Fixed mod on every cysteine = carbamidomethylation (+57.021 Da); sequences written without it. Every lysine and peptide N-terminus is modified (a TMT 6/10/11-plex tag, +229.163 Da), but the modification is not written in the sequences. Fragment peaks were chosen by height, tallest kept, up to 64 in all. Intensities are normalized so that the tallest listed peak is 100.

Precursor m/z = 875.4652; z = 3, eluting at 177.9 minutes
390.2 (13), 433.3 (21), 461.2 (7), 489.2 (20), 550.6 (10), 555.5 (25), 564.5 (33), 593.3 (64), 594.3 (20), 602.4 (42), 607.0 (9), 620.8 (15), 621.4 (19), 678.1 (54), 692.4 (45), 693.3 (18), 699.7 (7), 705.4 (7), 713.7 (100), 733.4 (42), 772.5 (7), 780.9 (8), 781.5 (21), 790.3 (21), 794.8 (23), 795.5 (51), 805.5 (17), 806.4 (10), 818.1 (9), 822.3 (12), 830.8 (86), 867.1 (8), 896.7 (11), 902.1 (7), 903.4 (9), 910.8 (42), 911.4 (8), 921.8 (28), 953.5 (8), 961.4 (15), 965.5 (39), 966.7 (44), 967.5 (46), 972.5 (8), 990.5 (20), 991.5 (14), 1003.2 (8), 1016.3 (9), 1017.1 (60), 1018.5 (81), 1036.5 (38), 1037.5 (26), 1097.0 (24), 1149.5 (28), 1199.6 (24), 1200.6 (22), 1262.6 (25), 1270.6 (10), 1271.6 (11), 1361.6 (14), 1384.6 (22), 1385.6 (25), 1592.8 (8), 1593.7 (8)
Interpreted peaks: 433.3 (y2) | 564.5 (b8^2) | 593.3 (y3) | 594.3 (y3 iso1) | 620.8 (b9^2) | 678.1 (b10^2) | 692.4 (y4) | 693.3 (y4 iso1) | 713.7 (b11^2) | 772.5 (b5-H2O) | 790.3 (b5) | 794.8 (b12^2) | 805.5 (y5) | 806.4 (y5 iso1) | 818.1 (y12^2) | 830.8 (b13^2) | 910.8 (b14^2) | 961.4 (y15^2) | 965.5 (y6) | 972.5 (b7-H2O) | 990.5 (b7) | 991.5 (b7 iso1) | 1018.5 (y7-H2O or y16^2) | 1036.5 (y7) | 1037.5 (y7 iso1) | 1097.0 (b17^2) | 1199.6 (y8) | 1200.6 (y8 iso1) | 1270.6 (y9) | 1384.6 (y10)
Candidate sequences:
- LCSISLSHINAYACLVCGK, confident
PTMs: only the fixed ones
Theoretical neutral mass: 2623.3690 Da
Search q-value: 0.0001
Organism: Homo sapiens
Order not shown by the fragments: L1-I4, L6-S7, G18-K19

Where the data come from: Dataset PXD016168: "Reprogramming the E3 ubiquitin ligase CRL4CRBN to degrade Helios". The sample was prepared from Homo sapiens. Sample details: run type: fraction series; strain: Jurkat; material: cells; health: T-cell acute lymphoblastic leukemia cell line; time: 4 hours; tmt channels: vehicle (DMSO) x3, ALV1 1 µM, ALV2 1 µM; fraction: 6. The protein sample was treated with trypsin for digestion. Instrument used: Orbitrap Fusion Lumos. Fragmentation used: CID. MS2 resolution: low (0.5 m/z tolerance).